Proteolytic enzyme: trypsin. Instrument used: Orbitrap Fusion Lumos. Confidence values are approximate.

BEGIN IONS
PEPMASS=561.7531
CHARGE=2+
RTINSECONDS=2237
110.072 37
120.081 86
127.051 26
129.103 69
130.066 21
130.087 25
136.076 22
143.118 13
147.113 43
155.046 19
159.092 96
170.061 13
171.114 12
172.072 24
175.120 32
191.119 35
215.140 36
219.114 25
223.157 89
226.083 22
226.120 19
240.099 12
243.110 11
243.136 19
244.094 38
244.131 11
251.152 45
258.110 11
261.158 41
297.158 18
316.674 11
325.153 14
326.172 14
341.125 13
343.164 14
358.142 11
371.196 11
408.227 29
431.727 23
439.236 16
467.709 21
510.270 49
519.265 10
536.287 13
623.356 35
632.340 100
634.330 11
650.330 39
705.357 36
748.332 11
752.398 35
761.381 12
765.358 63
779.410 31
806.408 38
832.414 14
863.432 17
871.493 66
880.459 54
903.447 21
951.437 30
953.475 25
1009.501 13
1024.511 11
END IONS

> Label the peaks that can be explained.
120.081: immonium F, 129.103: y1-H2O, 130.087: y1-NH3, 147.113: y1, 155.046: b2-NH3, 159.092: immonium W, 172.072: b2, 244.131: y2-NH3, 261.158: y2, 341.125: b3-NH3, 408.227: y3, 467.709: y7-NH3²⁺, 519.265: y4-NH3, 536.287: y4, 650.330: y5, 748.332: y6-NH3, 765.358: y6, 951.437: y7

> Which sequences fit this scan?
GNWDNQFNK
Estimated probability: 99%
Competing matches: none found
Likely also present: VAFTGSTEVGR (2+), giving 171.114: b2, 175.120: y1, 705.357: y7, 806.408: y8, 953.475: y9, 1024.511: y10